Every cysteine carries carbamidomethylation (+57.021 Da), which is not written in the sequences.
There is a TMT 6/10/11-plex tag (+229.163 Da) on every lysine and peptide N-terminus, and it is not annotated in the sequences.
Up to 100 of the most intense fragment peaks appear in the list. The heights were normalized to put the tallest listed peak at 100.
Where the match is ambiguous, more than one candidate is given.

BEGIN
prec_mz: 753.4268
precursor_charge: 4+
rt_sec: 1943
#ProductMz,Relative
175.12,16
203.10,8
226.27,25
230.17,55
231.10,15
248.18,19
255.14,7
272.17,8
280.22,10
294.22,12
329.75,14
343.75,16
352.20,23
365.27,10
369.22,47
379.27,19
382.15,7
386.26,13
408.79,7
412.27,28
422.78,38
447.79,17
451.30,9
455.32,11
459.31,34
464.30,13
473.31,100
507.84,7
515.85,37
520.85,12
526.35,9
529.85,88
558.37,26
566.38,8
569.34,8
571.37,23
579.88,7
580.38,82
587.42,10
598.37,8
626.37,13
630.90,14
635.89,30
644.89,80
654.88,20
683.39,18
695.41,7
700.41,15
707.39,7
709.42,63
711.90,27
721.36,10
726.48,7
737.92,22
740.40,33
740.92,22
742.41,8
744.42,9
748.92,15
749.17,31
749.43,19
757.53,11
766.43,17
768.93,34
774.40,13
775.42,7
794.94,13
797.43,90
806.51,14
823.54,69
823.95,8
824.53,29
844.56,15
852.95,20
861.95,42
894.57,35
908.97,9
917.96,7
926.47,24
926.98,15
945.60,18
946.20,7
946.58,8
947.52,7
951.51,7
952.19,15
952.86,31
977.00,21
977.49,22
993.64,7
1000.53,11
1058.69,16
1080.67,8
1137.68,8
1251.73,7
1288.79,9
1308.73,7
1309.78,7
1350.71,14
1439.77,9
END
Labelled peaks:
- 175.12: y1
- 272.17: y2
- 369.22: y3
- 726.48: y4
- 823.54: y5
- 412.27: y5²⁺
- 894.57: y6
- 447.79: y6²⁺
- 993.64: y7
- 1080.67: y8
- 1137.68: y9
- 569.34: y9²⁺
- 1251.73: y11
- 626.37: y11²⁺
- 654.88: y12²⁺
- 683.39: y13²⁺
- 711.90: y14²⁺
- 740.40: y15²⁺
- 768.93: y16²⁺
- 797.43: y17²⁺
- 861.95: y18²⁺
- 926.47: y19²⁺
- 977.00: y20²⁺
- 587.42: b1
- 294.22: b1²⁺
- 343.75: b2²⁺
- 757.53: b3
- 379.27: b3²⁺
- 844.56: b4
- 422.78: b4²⁺
- 945.60: b5
- 473.31: b5²⁺
- 1058.69: b6
- 529.85: b6²⁺
- 580.38: b7²⁺
- 1288.79: b8
- 644.89: b8²⁺
- 709.42: b9²⁺
- 737.92: b10²⁺
- 766.43: b11²⁺
- 794.94: b12²⁺
- 946.20: b25³⁺
- 255.14: y2-NH3
- 352.20: y3-NH3
- 806.51: y5-NH3
- 852.95: y18-H2O²⁺
- 917.96: y19-NH3²⁺
- 464.30: b5-H2O²⁺
- 520.85: b6-H2O²⁺
- 571.37: b7-H2O²⁺
- 635.89: b8-H2O²⁺
- 700.41: b9-H2O²⁺
- 1000.53: b19-H2O²⁺
- 748.92: parent-H2O⁴⁺
- 749.17: parent-NH3⁴⁺
- 203.10: int. TE-CO
- 231.10: int. TE
- 455.32: int. PK
- 526.35: int. APK
- 230.17: tag ion
- 749.43: parent-NH3⁴⁺ iso1
Possible peptides: {"KVASTLTEEGGGGGGGGGSVAPKPPR": "99%"}
Mods: only the fixed ones; Calculated mass: 3009.6816 Da; Precursor error: -1.2 ppm; Bonds covered: 24 of 25; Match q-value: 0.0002; Precursor neutral mass: 3009.678 Da

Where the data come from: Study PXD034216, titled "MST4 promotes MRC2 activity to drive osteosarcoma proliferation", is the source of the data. Sample: Homo sapiens. Protease: trypsin. Instrument = Orbitrap Fusion; fragmentation = HCD.